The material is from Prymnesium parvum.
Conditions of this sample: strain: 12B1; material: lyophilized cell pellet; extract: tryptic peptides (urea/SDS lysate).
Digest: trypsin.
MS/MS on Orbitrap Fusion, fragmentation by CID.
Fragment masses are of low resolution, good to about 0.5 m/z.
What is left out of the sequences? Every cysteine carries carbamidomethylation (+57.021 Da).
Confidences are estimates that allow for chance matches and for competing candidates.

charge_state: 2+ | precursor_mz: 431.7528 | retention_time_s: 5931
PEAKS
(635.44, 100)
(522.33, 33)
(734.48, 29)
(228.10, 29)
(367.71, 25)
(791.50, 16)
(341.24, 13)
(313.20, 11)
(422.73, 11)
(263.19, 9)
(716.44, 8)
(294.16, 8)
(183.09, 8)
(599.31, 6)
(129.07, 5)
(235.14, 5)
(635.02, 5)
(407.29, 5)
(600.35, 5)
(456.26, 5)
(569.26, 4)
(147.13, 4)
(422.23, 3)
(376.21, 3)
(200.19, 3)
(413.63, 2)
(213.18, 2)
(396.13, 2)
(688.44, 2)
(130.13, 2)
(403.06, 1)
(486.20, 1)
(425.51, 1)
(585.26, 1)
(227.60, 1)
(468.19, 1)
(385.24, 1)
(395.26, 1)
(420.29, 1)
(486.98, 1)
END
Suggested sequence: AGVLDLFK (almost certain)
PTMs: none
Formula: C41H67N9O11
Monoisotopic mass: 861.4960 Da
Precursor error: -5.7 ppm
Backbone bonds with an ion: 7 of 7
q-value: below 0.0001
Annotation:
b2	129.07
y1	147.13
a3	200.19
b3	228.10
y2	294.16
a4	313.20
b4	341.24
y6^2	367.71
y3	407.29
precursor-H2O^2	422.73
b5	456.26
y4	522.33
b6	569.26
y5	635.44
b7	716.44
y6	734.48
y7	791.50